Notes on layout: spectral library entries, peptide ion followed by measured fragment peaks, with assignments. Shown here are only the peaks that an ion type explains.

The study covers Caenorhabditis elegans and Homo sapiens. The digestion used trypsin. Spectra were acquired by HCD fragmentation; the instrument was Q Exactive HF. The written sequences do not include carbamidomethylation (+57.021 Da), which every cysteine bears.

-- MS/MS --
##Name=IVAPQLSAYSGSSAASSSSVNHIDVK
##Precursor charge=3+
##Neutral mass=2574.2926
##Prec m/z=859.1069
(185.165 88%) <a2>
(198.124 14%) <int PQ-CO>
(201.124 26%) <int LS>
(213.160 100%) <b2>
(226.119 98%) <int PQ>
(246.181 82%) <y2>
(284.196 25%) <b3>
(297.156 21%) <int APQ>
(339.203 44%) <int PQL>
(361.209 28%) <y3>
(410.241 13%) <int APQL>
(426.235 14%) <int PQLS>
(474.292 14%) <y4>
(497.268 15%) <int PQLSA>
(611.349 22%) <y5>
(725.397 29%) <y6>
(816.895 15%) <y17++>
(911.484 23%) <y8>
(977.459 16%) <y20++>
(998.528 32%) <y9>
(1034.008 13%) <y21++>
(1085.558 39%) <y10>
(1146.556 22%) <y23++>
(1172.584 63%) <y11>
(1174.612 25%) <b12>
(1243.626 42%) <y12>
(1314.655 20%) <y13>
(1401.691 16%) <y14>
(1403.724 13%) <b15>
(1545.733 18%) <y16>
(1632.778 21%) <y17>
Match probability: 99%

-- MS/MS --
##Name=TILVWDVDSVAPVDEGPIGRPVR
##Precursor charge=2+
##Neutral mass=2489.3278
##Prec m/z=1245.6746
(175.119 16%) <y1>
(187.144 11%) <a2>
(213.160 3%) <int LV>
(215.139 28%) <b2>
(328.223 36%) <b3>
(371.240 17%) <y3>
(399.296 5%) <a4>
(401.180 6%) <int VWD>
(427.292 17%) <b4>
(514.263 5%) <int LVWD>
(516.209 5%) <int WDVD>
(567.338 3%) <y5-NH3>
(595.365 3%) <b5-H2O>
(613.375 5%) <b5>
(646.360 8%) <y12++>
(681.878 8%) <y13++>
(710.390 3%) <b6-H2O>
(728.396 8%) <b6>
(731.415 3%) <y14++>
(765.924 3%) <y15-H2O++>
(774.929 100%) <y15++>
(827.468 4%) <b7>
(832.442 4%) <y16++>
(834.499 4%) <y8-NH3>
(851.523 22%) <y8>
(881.977 44%) <y17++>
(939.493 5%) <y18++>
(942.493 4%) <b8>
(962.555 6%) <y9-H2O>
(963.541 10%) <y9-NH3>
(980.565 59%) <y9>
(1011.513 4%) <b9-H2O>
(1029.529 3%) <b9>
(1032.531 4%) <y19++>
(1078.563 4%) <y10-NH3>
(1082.070 4%) <y20++>
(1095.589 3%) <y10>
(1110.589 3%) <b10-H2O>
(1138.612 3%) <y21++>
(1199.627 3%) <b11>
(1236.671 8%) <p-H2O++>
(1274.685 14%) <y12-NH3>
(1291.709 10%) <y12>
(1345.723 11%) <y13-NH3>
(1362.747 7%) <y13>
(1531.822 4%) <y15-NH3>
(1548.848 8%) <y15>
(1646.853 5%) <y16-NH3>
(1663.879 3%) <y16>
(1860.955 5%) <y18-NH3>
(2047.032 6%) <y19-NH3>
(2064.055 3%) <y19>
(2120.111 3%) <b20>
Match probability: 99%